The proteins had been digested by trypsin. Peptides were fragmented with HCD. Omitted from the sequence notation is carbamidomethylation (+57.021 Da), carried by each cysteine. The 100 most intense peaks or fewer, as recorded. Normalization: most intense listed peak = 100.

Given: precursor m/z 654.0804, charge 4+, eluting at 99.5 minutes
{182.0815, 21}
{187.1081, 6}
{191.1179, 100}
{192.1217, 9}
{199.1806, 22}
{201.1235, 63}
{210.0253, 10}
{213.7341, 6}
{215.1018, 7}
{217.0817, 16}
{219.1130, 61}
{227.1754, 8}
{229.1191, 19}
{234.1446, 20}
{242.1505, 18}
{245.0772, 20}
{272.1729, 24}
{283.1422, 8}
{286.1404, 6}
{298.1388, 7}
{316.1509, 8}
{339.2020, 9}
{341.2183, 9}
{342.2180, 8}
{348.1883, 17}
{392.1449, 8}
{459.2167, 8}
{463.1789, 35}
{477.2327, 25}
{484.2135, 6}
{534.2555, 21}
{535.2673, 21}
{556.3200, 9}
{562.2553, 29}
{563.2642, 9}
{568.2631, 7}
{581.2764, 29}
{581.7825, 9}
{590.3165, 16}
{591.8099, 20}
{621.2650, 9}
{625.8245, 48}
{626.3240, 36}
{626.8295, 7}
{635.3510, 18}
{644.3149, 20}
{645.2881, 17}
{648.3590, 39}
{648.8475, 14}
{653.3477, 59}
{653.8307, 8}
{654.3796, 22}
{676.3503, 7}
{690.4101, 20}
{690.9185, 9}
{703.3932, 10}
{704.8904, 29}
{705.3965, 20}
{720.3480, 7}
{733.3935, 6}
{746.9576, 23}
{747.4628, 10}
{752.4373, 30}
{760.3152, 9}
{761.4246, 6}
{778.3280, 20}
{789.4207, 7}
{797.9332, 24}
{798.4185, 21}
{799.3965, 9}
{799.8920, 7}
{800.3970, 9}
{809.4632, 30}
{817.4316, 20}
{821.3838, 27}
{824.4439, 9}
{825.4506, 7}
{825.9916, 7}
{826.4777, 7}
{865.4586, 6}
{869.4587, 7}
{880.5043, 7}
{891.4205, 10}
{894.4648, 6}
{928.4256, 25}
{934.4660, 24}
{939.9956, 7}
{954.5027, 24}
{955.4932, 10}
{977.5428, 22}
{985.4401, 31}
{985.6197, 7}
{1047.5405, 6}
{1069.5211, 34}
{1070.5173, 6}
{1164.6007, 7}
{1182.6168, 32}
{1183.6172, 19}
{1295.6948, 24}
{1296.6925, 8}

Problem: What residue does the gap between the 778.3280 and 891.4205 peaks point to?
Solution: Between the peaks lies a gap of 113.0925, matching leucine or isoleucine (L/I), for which the residue mass is 113.0841.

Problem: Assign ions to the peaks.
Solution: 234.1446 y2 +SK, 348.1883 y3 +N, 477.2327 y4 +E, 590.3165 y5 +L, 703.3932 y6 +L, 817.4316 y7 +N, 954.5027 y8 +H, 1069.5211 y9 +D, 535.2673 y9²⁺, 1182.6168 y10 +L, 591.8099 y10²⁺, 1295.6948 y11 +I, 648.3590 y11²⁺, 704.8904 y12²⁺ +L, 797.9332 y13²⁺ +W, 219.1130 b2 +AF, 463.1789 b4 +EN[+0.9840], 562.2553 b5 +V, 778.3280 b7 +TD, 891.4205 b8 +L, 459.2167 y4-H2O, 1164.6007 y10-H2O, 789.4207 y13-NH3²⁺, 645.2881 b6-H2O, 760.3152 b7-H2O, 191.1179 a2, 534.2555 a5, 187.1081 int(N[+0.9840]V-CO), 199.1806 int(LI-CO), 201.1235 int(VT), 215.1018 int(N[+0.9840]V), 217.0817 int(TD), 227.1754 int(LI), 229.1191 int(DL), 242.1505 int(LQ), 245.0772 int(EN[+0.9840]), 298.1388 int(N[+0.9840]VT-H2O), 316.1509 int(N[+0.9840]VT), 341.2183 int(NLL), 392.1449 int(FEN[+0.9840]), 192.1217 a2 isotope, 563.2642 b5 isotope, 705.3965 y12²⁺ isotope, 1070.5173 y9 isotope, 1183.6172 y10 isotope, 1296.6925 y11 isotope

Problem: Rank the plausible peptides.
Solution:
- AFEN[+0.9840]VTDLQWLILDHNLLENSK 0.90